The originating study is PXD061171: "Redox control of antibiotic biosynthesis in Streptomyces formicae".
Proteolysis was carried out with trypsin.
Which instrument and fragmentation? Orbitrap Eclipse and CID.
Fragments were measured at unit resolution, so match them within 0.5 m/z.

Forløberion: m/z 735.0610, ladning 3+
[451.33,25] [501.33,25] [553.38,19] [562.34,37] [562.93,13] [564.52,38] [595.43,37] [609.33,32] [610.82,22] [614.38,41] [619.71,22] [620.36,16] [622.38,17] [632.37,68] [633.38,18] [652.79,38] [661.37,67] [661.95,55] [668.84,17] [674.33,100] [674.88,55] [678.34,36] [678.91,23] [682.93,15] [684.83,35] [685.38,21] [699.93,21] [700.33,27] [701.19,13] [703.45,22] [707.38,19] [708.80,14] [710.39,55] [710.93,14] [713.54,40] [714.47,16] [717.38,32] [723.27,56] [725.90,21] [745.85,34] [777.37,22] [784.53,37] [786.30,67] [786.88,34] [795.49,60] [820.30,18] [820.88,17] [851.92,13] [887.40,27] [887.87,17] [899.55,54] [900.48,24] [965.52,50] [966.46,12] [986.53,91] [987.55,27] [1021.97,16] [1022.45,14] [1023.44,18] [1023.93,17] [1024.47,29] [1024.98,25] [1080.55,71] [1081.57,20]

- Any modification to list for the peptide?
  Reportable modification: yes; a TMTpro tag on the N-terminus.

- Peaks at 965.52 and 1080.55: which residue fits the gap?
  Gap of 115.03 observed, consistent with residue mass 115.03 for aspartate (D).

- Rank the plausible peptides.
  1. (+304.21)-VLDAFDDHSDAVIALAAR (confidence 99%)

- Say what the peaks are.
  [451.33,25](?) [501.33,25](y5) [553.38,19](?) [562.34,37](y11^2+) [562.93,13](?) [564.52,38](?) [595.43,37](?) [609.33,32](b8^2+) [610.82,22](?) [614.38,41](y6) [619.71,22](?) [620.36,16](?) [622.38,17](?) [632.37,68](b3) [633.38,18](b3 M+1) [652.79,38](b9^2+) [661.37,67](?) [661.95,55](?) [668.84,17](?) [674.33,100](?) [674.88,55](?) [678.34,36](?) [678.91,23](?) [682.93,15](?) [684.83,35](?) [685.38,21](b4-18) [699.93,21](?) [700.33,27](?) [701.19,13](?) [703.45,22](b4) [707.38,19](?) [708.80,14](?) [710.39,55](b10^2+) [710.93,14](?) [713.54,40](y7) [714.47,16](y7 M+1) [717.38,32](?) [723.27,56](?) [725.90,21](?) [745.85,34](b11^2+) [777.37,22](?) [784.53,37](y8) [786.30,67](y15^2+) [786.88,34](?) [795.49,60](b12^2+) [820.30,18](?) [820.88,17](?) [851.92,13](b13^2+) [887.40,27](b14^2+) [887.87,17](?) [899.55,54](y9) [900.48,24](?) [965.52,50](b6) [966.46,12](b6 M+1) [986.53,91](y10) [987.55,27](y10 M+1) [1021.97,16](?) [1022.45,14](?) [1023.44,18](?) [1023.93,17](?) [1024.47,29](?) [1024.98,25](?) [1080.55,71](b7) [1081.57,20](b7 M+1)